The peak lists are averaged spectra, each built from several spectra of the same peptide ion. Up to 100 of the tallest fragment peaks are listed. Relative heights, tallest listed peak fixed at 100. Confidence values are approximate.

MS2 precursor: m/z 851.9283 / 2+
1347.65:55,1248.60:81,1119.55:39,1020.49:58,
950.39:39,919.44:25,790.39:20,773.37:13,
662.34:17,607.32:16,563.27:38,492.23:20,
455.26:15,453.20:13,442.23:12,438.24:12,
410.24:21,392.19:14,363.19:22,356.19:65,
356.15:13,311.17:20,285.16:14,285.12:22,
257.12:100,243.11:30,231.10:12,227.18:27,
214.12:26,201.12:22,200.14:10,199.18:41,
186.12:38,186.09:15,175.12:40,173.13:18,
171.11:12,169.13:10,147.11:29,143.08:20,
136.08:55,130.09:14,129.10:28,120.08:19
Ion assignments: y1-H2O at 129.10, y1-NH3 at 130.09, b2 at 143.08, y1 at 147.11, int(VA) at 171.11, int(VT-CO) at 173.13, int(AN) at 186.09, int(NV-CO) at 186.12, int(VT) at 201.12, int(NV) at 214.12, int(TE) at 231.10, b3 at 257.12, int(ANV) at 285.16, b4 at 356.19, y3 at 363.19, b5-NH3 at 438.24, int(NVVE) at 442.23, b5 at 455.26, y4 at 492.23, y5 at 563.27, y6 at 662.34, y7-NH3 at 773.37, y7 at 790.39, y8 at 919.44, y9 at 1020.49, y10 at 1119.55, y11 at 1248.60, y12 at 1347.65
Possible identities:
* AANVVEVTEQVAESEK (high)
Modified residues: none | Elemental formula: C71H119N19O29 | Bond coverage: 13 of 15 | Order not fixed by the main ion series: S14-E15

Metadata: Sample species: Escherichia coli. Peptides were fragmented with HCD.